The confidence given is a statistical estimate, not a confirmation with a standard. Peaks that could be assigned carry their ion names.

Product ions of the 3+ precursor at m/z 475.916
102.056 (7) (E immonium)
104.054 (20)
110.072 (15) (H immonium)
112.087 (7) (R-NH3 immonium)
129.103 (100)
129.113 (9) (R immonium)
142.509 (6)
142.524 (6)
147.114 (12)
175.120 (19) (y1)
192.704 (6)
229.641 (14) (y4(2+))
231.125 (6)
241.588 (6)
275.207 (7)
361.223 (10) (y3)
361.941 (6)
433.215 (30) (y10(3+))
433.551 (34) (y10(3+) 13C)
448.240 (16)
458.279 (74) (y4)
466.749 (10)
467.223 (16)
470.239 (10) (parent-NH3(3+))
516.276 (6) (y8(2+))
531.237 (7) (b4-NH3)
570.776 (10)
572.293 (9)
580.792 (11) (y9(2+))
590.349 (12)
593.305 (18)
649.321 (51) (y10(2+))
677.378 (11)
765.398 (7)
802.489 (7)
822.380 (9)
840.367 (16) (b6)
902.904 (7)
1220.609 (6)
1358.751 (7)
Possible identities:
1) KHEH[Oxidation]YEKPSVR (0.70)
Precursor neutral mass: 1424.726 Da

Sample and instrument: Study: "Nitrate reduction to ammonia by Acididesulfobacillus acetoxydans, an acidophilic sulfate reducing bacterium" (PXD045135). The sample material stems from Acididesulfobacillus acetoxydans. Conditions of this sample: strain: DSM 29876; material: cells; medium: anoxic basal medium with glycerol and yeast extract; time: mid-exponential phase; treatment: sulfate as electron acceptor (20 mM sulfate). Peptides were generated by digestion with trypsin. Peptides were fragmented with HCD and the spectra were recorded on Orbitrap Exploris 480.